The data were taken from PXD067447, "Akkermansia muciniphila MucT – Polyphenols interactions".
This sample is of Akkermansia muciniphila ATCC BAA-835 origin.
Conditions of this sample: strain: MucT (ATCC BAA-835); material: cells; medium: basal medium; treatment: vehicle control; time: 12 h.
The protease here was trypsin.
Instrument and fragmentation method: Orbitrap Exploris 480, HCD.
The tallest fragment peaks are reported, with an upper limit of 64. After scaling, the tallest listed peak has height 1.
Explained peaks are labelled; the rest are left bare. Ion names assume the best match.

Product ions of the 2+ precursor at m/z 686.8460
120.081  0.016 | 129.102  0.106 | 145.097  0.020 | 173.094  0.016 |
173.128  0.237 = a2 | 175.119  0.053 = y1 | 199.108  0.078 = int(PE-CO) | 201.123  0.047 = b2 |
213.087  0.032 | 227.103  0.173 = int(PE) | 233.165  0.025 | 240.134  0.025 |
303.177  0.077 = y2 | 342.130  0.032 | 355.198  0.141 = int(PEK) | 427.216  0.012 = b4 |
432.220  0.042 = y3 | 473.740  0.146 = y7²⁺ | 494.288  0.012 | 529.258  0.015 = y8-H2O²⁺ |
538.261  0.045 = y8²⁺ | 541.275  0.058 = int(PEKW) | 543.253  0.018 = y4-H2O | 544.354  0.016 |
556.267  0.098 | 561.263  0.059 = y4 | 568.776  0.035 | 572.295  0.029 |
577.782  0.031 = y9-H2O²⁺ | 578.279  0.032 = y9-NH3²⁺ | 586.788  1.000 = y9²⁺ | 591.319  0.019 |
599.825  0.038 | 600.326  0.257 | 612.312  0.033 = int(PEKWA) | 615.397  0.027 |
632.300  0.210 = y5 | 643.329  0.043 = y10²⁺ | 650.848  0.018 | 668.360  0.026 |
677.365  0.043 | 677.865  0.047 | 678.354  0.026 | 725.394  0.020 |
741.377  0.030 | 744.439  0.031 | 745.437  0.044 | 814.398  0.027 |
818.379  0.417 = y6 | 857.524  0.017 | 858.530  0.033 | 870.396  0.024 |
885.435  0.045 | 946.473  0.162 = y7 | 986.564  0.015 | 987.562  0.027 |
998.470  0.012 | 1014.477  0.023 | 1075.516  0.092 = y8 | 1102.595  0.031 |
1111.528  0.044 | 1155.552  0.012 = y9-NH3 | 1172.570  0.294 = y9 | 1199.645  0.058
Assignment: SLPEKWAEEQR
Confidence: 99%
Modifications: none; Chemical formula: C60H93N17O20; Precursor error: -0.6 ppm; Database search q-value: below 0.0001; Taxon: Akkermansia muciniphila; Measured neutral mass: 1371.677 Da
Likely interfering peptide: ATPDELEAARIGK, 2+, precursor 685.87. Ions: y5 544.35, y6 615.40, y7 744.44, y8 857.52, y9 986.56